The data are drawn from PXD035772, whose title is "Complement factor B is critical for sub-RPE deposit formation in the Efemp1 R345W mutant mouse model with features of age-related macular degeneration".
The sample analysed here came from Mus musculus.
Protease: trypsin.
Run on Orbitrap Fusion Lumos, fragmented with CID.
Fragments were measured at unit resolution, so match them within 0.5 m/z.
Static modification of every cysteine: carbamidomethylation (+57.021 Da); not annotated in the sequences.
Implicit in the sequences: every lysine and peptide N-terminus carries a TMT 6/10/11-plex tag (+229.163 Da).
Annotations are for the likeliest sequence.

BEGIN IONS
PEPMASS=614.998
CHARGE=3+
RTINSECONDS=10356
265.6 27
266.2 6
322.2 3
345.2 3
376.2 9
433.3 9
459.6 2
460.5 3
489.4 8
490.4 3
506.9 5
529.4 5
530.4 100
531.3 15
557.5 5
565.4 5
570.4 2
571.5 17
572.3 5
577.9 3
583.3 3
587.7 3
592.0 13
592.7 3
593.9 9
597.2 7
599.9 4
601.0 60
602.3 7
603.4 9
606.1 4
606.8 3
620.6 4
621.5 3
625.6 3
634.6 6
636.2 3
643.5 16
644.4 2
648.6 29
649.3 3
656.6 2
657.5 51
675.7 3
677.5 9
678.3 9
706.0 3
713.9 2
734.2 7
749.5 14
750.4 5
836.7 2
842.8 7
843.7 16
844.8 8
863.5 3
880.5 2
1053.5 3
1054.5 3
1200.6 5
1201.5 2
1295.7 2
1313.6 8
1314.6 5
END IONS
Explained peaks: 265.6 = y3^2, 322.2 = y4^2, 376.2 = y1, 433.3 = y2, 530.4 = y3, 531.3 = y3+i, 565.4 = b3, 583.3 = y8^2, 592.0 = b8-18^2, 601.0 = b8^2, 643.5 = y4, 644.4 = y4+i, 648.6 = b9-18^2, 657.5 = b9^2, 678.3 = b4, 706.0 = b10^2, 749.5 = b5, 750.4 = b5+i, 863.5 = b6, 1053.5 = b7, 1200.6 = b8, 1201.5 = b8+i, 1313.6 = b9, 1314.6 = b9+i
Peptide candidates:
- YGDLANW(kyn)M(ox)IPGK (confidence 90%)
Intensity explained: 66% | Bonds covered: 9 of 11 | Residues whose order the peaks leave open: Y1-D3